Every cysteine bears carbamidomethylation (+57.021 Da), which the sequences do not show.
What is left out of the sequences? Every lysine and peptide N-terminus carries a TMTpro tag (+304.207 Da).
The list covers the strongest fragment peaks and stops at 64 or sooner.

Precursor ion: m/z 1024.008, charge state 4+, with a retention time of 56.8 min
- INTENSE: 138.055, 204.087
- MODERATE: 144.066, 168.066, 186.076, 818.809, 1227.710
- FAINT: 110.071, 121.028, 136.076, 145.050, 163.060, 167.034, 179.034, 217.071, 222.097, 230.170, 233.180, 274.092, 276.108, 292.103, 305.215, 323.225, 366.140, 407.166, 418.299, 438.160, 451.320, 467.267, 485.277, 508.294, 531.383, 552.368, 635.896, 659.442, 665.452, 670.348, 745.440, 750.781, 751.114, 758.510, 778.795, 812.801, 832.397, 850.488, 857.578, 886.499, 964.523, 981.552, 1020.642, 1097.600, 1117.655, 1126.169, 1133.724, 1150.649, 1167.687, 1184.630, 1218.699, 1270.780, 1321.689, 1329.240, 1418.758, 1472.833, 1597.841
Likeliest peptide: not identified
Precursor neutral mass: 4092.003 Da

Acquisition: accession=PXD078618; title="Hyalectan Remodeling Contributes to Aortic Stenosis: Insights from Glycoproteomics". Sample source (organism): Homo sapiens. Sample conditions: material: aortic valve leaflet; extract: guanidine HCl extract, glycopeptide enriched (HILIC-Z); multiplexed groups: control valve, noncalcified and calcified regions of diseased valve, pooled reference. The digest was prepared with trypsin. Fragmentation by HCD; spectra measured on Orbitrap Ascend.